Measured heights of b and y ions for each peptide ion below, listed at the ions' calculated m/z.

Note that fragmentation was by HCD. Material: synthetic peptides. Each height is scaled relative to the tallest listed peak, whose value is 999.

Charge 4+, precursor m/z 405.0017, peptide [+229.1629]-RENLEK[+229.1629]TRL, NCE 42
	132.102   183 y1+
	193.639   524 b1++
	258.161   329 b2++
	288.203   244 y2+
	315.182   804 b3++
	371.724   231 b4++
	373.758   609 y4++
	386.271   207 b1+
	389.251   451 y3+
	410.252   219 b6+++
	436.245   767 b5++
	438.279   999 y5++
	494.821   292 y6++
	515.314   268 b2+
	616.364   122 y8++
	629.357   280 b3+
	871.484   171 b5+

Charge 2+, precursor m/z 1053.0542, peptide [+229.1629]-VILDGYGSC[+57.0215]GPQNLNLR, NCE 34
	175.119   170 y1+
	329.239   689 b1+
	402.246   50 y3+
	442.323   579 b2+
	515.330   50 y4+
	555.407   270 b3+
	629.373   60 y5+
	670.434   999 b4+
	727.455   110 b5+
	854.484   70 y7+
	890.518   140 b6+
	911.506   110 y8+
	947.540   120 b7+
	1034.572   60 b8+
	1071.536   80 y9+
	1194.603   80 b9+
	1215.590   210 y11+
	1251.624   90 b10+
	1378.653   90 y12+
	1435.675   799 y13+
	1550.702   210 y14+
	1663.786   180 y15+
	1776.870   100 y16+

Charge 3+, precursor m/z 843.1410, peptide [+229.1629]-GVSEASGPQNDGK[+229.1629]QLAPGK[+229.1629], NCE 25
	287.192   20 b1+
	376.276   20 y1+
	386.260   60 b2+
	473.292   10 b3+
	530.350   400 y3+
	600.397   20 y7++
	601.387   140 y4+
	602.335   60 b4+
	628.908   999 y8++
	673.372   50 b5+
	686.422   50 y9++
	714.471   60 y5+
	743.443   30 y10++
	760.404   60 b6+
	884.510   70 y13++
	907.476   100 b14++
	928.026   70 y14++
	963.544   90 y15++
	964.018   250 b15++
	999.536   430 b16++
	1028.065   20 y16++
	1042.537   20 b9+
	1071.581   70 y17++
	1076.574   10 b18++
	1121.116   20 y18++
	1156.580   20 b10+
	1271.607   340 b11+

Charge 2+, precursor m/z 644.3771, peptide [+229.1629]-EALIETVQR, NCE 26
	175.119   769 y1+
	303.178   80 y2+
	359.213   569 b1+
	402.246   120 y3+
	430.250   360 b2+
	503.294   879 y4+
	543.334   509 b3+
	632.336   250 y5+
	656.418   460 b4+
	745.420   280 y6+
	785.461   999 b5+
	858.504   300 y7+
	886.508   450 b6+
	929.541   569 y8+
	985.577   380 b7+
	1113.635   380 b8+

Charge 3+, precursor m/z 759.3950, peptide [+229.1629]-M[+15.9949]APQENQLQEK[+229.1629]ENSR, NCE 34
	175.119   260 y1+
	262.151   90 y2+
	376.194   300 y3+
	377.206   370 b1+
	431.751   380 y5++
	448.243   400 b2+
	496.272   60 y6++
	505.237   90 y4+
	560.301   130 y7++
	616.843   160 y8++
	673.354   150 b4+
	680.873   90 y9++
	802.397   230 b5+
	862.494   90 y5+
	886.474   50 b11++
	914.971   999 y13++
	916.440   70 b6+
	950.490   669 y14++
	950.996   669 b12++
	991.537   90 y6+
	1044.498   80 b7+
	1051.533   110 b14++
	1119.596   130 y7+
	1232.680   70 y8+

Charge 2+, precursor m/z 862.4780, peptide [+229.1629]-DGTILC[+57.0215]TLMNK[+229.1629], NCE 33
	345.197   669 b1+
	376.276   999 y1+
	402.219   190 b2+
	490.319   669 y2+
	503.266   799 b3+
	616.350   969 b4+
	621.359   719 y3+
	729.434   989 b5+
	734.443   460 y4+
	835.491   519 y5+
	889.465   410 b6+
	990.513   370 b7+
	995.522   839 y6+
	1103.597   340 b8+
	1108.606   490 y7+
	1221.690   270 y8+
	1234.637   240 b9+
	1379.759   320 y10+

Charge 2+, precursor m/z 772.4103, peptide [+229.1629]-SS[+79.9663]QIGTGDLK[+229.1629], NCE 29
	317.202   210 b1+
	376.276   310 y1+
	484.201   150 b2+
	489.360   999 y2+
	604.387   60 y3+
	612.259   40 b3+
	661.408   180 y4+
	725.343   280 b4+
	762.456   130 y5+
	782.365   60 b5+
	819.477   490 y6+
	932.561   180 y7+
	1055.461   210 b8+
	1060.620   200 y8+
	1168.545   40 b9+
	1227.618   30 y9+

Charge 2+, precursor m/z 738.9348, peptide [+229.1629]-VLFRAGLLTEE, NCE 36
	148.060   180 y1+
	277.103   140 y2+
	329.239   959 b1+
	378.151   220 y3+
	408.768   60 b5++
	437.279   150 b6++
	442.323   440 b2+
	491.235   60 y4+
	493.821   330 b7++
	550.363   380 b8++
	589.391   200 b3+
	600.887   430 b9++
	665.408   999 b10++
	732.377   30 y7+
	745.492   50 b4+
	873.551   50 b6+
	888.479   90 y8+
	986.635   140 b7+
	1035.547   230 y9+
	1099.719   130 b8+
	1148.631   569 y10+
	1200.767   50 b9+

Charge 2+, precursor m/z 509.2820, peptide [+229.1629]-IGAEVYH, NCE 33
	156.077   999 y1+
	319.140   260 y2+
	343.254   70 b1+
	400.276   20 b2+
	418.208   30 y3+
	471.313   60 b3+
	547.251   10 y4+
	600.355   529 b4+
	675.310   20 y6+
	699.424   679 b5+
	862.487   460 b6+

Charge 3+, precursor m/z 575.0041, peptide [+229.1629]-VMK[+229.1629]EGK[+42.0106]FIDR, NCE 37
	175.119   999 y1+
	290.146   40 y2+
	329.239   160 b1+
	403.230   30 y3+
	409.272   70 b3++
	460.279   70 b2+
	473.793   130 b4++
	502.304   80 b5++
	550.298   70 y4+
	587.357   569 b6++
	632.367   70 y8++
	660.891   360 b7++
	697.887   290 y9++
	717.433   120 b8++
	720.404   20 y5+
	774.947   729 b9++
	777.425   180 y6+
	906.468   70 y7+
	1394.766   70 y9+

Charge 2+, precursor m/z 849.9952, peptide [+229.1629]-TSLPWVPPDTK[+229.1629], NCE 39
	331.218   120 b1+
	376.276   180 y1+
	393.732   50 y5++
	418.250   410 b2+
	477.323   350 y2+
	531.334   430 b3+
	592.350   70 y3+
	628.387   50 b4+
	689.403   150 y4+
	786.456   999 y5+
	814.466   240 b5+
	885.524   150 y6+
	913.534   150 b6+
	1168.656   60 y8+